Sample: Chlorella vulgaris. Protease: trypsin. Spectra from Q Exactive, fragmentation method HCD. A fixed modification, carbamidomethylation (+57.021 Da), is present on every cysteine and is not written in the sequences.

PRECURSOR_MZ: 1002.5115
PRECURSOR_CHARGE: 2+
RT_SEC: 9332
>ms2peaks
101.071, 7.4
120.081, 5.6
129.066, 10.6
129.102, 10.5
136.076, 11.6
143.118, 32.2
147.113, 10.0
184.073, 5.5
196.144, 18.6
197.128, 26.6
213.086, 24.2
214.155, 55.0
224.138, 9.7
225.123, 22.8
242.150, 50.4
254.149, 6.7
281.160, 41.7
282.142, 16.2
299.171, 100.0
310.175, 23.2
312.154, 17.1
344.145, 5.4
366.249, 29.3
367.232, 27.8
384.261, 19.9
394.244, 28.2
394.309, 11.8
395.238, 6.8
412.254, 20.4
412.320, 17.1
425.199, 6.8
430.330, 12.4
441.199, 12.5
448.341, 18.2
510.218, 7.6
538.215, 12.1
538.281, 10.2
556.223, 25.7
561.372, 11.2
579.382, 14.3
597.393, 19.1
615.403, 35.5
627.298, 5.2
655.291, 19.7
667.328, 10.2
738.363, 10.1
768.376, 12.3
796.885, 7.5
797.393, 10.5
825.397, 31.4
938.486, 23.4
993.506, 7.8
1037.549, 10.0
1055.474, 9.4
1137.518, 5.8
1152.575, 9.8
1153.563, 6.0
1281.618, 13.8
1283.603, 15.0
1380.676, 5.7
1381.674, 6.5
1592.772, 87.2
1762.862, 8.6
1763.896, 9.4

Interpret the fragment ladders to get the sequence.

At charge 2+, a precursor m/z of 1002.5115 gives a neutral mass of 2003.008 Da.

y ions, from the C-terminus, starting at water plus a proton (19.018):
y1 147.113: +128.095 = K
y2 310.175: +163.062 = Y
y3 425.199: +115.024 = D
y4 538.281: +113.082 = L/I
y5 667.328: +129.047 = E
y6 738.363: +71.035 = A
y7 825.397: +87.034 = S
y8 938.486: +113.089 = L/I
y9 1037.549: +99.063 = V
y10 1152.575: +115.026 = D
y11 1281.618: +129.043 = E
y12 1380.676: +99.058 = V
y14 1592.772: +212.096 = a gap, perhaps D + P
y16 1762.862: +170.090 = a gap, perhaps A + V, or G + L/I
From the end of the y ladder to the whole peptide (MH+): 241.15 = a gap, perhaps L/I + Q

Starting from a proton (1.007), the b series reads from the N-terminus:
b2 242.150: +241.143 = a gap, perhaps L/I + Q
b3 299.171: +57.021 = G
b4 412.254: +113.083 = L/I

Partial sequence: [241.143]GL[212.096]VEDVLSAELDYK. L is written for L/I.

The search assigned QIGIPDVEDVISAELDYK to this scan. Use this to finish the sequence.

241.143 Da is QI, whose residues add up to 241.143.
212.096 Da is PD, whose residues add up to 212.080.
The peptide's calculated mass is 2003.010 Da.

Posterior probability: 0.99
Fragment ions: 101.07 -> a1 | 129.10 -> y1-H2O | 136.08 -> Y immonium | 147.11 -> y1 | 213.09 -> int. PD | 214.16 -> a2 | 224.14 -> b2-H2O | 225.12 -> b2-NH3 | 242.15 -> b2 | 281.16 -> b3-H2O | 282.14 -> b3-NH3 | 299.17 -> b3 | 310.18 -> y2 | 312.15 -> int. PDV | 344.15 -> int. DVE | 384.26 -> a4 | 394.24 -> b4-H2O | 412.25 -> b4 | 425.20 -> y3 | 441.20 -> int. PDVE | 538.28 -> y4 | 556.22 -> int. PDVED | 655.29 -> int. PDVEDV | 667.33 -> y5 | 738.36 -> y6 | 796.89 -> y14^2+ | 797.39 -> y14^2+ isotope | 825.40 -> y7 | 938.49 -> y8 | 993.51 -> parent-H2O^2+ | 1037.55 -> y9 | 1152.58 -> y10 | 1281.62 -> y11 | 1380.68 -> y12 | 1381.67 -> y12 isotope | 1592.77 -> y14 | 1762.86 -> y16